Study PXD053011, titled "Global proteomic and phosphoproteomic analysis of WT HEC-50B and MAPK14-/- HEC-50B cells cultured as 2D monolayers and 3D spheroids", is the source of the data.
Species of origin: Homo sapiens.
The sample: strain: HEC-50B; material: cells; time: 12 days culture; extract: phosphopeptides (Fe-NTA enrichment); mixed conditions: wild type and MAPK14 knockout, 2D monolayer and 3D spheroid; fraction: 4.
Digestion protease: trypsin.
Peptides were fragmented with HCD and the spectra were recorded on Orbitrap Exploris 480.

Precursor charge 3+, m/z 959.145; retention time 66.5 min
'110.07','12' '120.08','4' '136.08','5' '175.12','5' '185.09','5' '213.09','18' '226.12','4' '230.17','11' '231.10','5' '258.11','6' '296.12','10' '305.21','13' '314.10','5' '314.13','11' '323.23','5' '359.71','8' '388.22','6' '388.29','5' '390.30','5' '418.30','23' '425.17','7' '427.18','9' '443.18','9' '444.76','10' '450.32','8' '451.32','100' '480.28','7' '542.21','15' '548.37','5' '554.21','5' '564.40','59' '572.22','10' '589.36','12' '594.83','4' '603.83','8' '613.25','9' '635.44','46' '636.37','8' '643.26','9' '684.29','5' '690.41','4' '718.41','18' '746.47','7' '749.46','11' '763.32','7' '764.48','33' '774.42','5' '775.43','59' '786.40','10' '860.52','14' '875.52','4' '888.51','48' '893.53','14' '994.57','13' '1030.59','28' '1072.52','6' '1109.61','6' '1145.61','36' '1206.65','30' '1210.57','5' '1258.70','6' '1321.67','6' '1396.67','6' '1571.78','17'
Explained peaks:
* 185.09 = internal DP-CO
* 213.09 = internal DP
* 231.10 = internal TE
* 258.11 = internal AAD
* 296.12 = internal PDT-H2O
* 305.21 = intact tag
* 314.13 = internal PDT
* 390.30 = a1+
* 418.30 = b1+
* 443.18 = internal PDTE
* 451.32 = y1+
* 564.40 = y2+
* 572.22 = internal PDTEE
* 589.36 = b3+
* 594.83 = y8-H2O++
* 603.83 = y8++
* 635.44 = y3+
* 643.26 = internal PDTEEA
* 690.41 = a4+
* 718.41 = b4+
* 746.47 = y4-H2O+
* 764.48 = y4+
* 775.43 = b5+
* 860.52 = a6+
* 875.52 = y5-H2O+
* 888.51 = b6+
* 893.53 = y5+
* 994.57 = y6+
* 1030.59 = b8+
* 1109.61 = y7+
* 1145.61 = b9+
* 1206.65 = y8+
* 1258.70 = b10+
* 1321.67 = y9+
* 1571.78 = b13-H3PO4+
Match: [+304.2071]-IGNEGLAADLT[+79.9663]DDPDTEEALK[+304.2071]
How sure: confident, 99%
Alternative assignments: n/a
Mods: a TMTpro tag on the N-terminus, phosphorylation on T11 and a TMTpro tag on K21
Monoisotopic mass: 2874.4033 Da
Backbone bonds with an ion: 17 of 20
Source protein: Striatin-3 (STRN3, Q13033)
Residues: 283-303
Neutral mass: 2874.413 Da